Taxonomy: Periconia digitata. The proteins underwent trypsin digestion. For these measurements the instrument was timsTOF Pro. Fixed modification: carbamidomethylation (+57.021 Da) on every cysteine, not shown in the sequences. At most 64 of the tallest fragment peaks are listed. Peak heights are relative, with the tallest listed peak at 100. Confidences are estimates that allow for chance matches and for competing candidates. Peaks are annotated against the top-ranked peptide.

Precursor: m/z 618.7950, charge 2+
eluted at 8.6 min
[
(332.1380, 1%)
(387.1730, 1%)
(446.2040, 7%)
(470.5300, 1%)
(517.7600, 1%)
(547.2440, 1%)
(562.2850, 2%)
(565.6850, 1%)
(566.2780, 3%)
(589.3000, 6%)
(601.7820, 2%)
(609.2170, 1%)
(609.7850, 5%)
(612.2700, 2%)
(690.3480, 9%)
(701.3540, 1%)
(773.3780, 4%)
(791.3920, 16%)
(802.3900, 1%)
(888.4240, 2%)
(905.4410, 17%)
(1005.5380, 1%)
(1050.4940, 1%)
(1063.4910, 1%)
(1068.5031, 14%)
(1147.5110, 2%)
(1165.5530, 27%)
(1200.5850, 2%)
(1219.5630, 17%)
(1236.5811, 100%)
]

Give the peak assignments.
446.20 -> b(4); 547.24 -> b(5); 589.30 -> y(5); 609.79 -> prec-H2O++; 690.35 -> y(6); 773.38 -> y(7)-H2O; 791.39 -> y(7); 888.42 -> y(8)-NH3; 905.44 -> y(8); 1050.49 -> y(9)-H2O; 1068.50 -> y(9); 1165.55 -> y(10); 1236.58 -> prec

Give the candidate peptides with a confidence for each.
APYNTTSNNVR, confident, 99%